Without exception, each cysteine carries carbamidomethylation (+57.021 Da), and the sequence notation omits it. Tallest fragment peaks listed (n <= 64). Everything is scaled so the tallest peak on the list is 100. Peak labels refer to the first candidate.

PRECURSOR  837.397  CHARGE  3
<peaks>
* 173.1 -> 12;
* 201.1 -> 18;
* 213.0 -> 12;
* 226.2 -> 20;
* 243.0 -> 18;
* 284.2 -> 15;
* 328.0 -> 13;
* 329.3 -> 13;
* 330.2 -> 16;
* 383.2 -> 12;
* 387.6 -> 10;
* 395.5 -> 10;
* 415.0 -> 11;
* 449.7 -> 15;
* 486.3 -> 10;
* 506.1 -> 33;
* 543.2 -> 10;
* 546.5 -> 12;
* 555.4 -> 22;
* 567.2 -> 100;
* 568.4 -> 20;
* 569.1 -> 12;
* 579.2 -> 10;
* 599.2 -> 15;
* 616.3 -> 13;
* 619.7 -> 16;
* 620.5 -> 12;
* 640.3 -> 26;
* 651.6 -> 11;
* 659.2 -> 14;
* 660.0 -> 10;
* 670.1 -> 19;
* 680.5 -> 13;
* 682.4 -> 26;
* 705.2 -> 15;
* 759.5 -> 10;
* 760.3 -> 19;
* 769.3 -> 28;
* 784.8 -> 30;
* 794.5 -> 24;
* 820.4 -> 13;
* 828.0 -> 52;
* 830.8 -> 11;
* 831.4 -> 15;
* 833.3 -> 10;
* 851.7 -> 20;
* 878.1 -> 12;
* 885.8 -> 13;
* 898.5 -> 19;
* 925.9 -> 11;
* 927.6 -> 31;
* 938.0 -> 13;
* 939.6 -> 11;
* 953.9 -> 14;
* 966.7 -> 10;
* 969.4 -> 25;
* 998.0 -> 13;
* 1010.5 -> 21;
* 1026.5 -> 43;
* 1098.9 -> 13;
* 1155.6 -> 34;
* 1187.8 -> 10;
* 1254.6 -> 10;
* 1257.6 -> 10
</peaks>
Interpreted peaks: none
Shortlist: not identified
Observed mass: 2509.169 Da

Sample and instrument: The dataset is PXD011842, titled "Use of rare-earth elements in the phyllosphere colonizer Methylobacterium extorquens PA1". The sample was sourced from Methylorubrum extorquens PA1. Enzymatic digestion was performed using trypsin. How were the spectra acquired? On Orbitrap Fusion, using HCD. Low-resolution MS/MS; allow 0.5 m/z on fragment masses.